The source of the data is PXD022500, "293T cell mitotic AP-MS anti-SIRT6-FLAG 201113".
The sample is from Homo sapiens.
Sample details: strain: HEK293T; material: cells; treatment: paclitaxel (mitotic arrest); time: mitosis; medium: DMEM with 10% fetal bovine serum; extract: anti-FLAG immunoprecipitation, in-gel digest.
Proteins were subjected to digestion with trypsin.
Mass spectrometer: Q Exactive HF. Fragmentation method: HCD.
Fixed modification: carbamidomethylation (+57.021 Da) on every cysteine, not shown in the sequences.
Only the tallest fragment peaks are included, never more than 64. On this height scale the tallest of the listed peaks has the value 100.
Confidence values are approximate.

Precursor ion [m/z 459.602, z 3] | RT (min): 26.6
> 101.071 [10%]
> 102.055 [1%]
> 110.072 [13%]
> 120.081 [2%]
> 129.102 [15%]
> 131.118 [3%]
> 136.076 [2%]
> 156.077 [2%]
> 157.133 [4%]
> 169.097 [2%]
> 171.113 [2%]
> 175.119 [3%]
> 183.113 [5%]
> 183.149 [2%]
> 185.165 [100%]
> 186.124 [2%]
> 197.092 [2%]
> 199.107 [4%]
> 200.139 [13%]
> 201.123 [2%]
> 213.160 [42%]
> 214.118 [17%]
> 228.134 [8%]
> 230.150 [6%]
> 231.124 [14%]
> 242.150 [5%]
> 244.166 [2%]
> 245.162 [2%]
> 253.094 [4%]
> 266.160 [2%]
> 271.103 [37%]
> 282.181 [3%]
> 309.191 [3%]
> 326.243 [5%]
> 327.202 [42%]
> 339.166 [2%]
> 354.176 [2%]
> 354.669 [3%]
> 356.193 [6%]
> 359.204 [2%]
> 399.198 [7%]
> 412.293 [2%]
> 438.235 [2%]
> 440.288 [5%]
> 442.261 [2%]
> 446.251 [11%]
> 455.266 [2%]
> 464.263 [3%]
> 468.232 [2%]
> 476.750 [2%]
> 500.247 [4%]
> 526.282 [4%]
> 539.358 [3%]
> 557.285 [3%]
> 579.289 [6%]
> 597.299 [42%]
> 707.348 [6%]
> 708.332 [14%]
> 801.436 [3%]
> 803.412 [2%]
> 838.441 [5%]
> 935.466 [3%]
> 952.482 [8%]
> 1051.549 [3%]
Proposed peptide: LVIVNLQPTKHD
ID confidence: confident
Modifications: none
Calculated monoisotopic mass: 1375.7823 Da
Intensity explained: 82%
Bond coverage: 8 of 11
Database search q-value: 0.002
Protein match: NAD-dependent protein deacylase sirtuin-6 (SIRT6, Q8N6T7)
Position in protein: 236-247
Precursor neutral mass: 1375.784 Da
Order taken from the database: L1-V2, L6-Q7, H11-D12
Peak identities: 101.071 immonium Q | 110.072 immonium H | 171.113 int(PT-CO) | 185.165 a2 | 186.124 int(VN-CO) | 199.107 int(PT) | 200.139 int(NL-CO) | 213.160 b2 | 214.118 int(VN) | 228.134 int(NL) | 230.150 int(TK) | 242.150 int(LQ) | 253.094 y2-H2O | 266.160 int(KH) | 271.103 y2 | 326.243 b3 | 327.202 int(IVN) | 354.176 y6-H2O++ | 354.669 y6-NH3++ | 356.193 int(NLQ) | 399.198 y3 | 440.288 int(IVNL) | 464.263 int(PTKH) | 468.232 y8-NH3++ | 476.750 y8++ | 500.247 y4 | 526.282 y9++ | 539.358 b5 | 579.289 y5-H2O | 597.299 y5 | 707.348 y6-H2O | 708.332 y6-NH3 | 838.441 y7 | 935.466 y8-NH3 | 952.482 y8 | 1051.549 y9